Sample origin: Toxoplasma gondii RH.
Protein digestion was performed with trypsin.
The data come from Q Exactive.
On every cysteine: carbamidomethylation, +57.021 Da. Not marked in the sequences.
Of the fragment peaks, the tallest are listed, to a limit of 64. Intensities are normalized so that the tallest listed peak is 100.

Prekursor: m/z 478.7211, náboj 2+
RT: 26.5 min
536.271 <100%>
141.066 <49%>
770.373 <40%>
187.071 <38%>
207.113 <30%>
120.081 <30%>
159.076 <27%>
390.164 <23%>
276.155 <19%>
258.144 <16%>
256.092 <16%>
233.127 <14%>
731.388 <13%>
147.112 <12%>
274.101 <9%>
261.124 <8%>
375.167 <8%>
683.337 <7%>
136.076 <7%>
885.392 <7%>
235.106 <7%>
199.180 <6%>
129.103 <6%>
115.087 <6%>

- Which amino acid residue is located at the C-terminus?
  Residue: lysine (K).

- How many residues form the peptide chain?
  Its length is 8 residues.

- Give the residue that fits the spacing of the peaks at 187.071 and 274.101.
  Gap of 87.030 observed, consistent with residue mass 87.032 for serine (S).

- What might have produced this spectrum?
  ADSFPYEK
Estimated probability: 0.99
Other candidates: none

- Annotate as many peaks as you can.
  536.27	y4
770.37	y6
187.07	b2
207.11	int SF-CO
120.08	F immonium
159.08	a2
390.16	int PYE
276.16	y2
258.14	y2-H2O
256.09	b3-H2O
233.13	int PY-CO
147.11	y1
274.10	b3
261.12	int PY
683.34	y5
136.08	Y immonium
885.39	y7
235.11	int SF
129.10	y1-H2O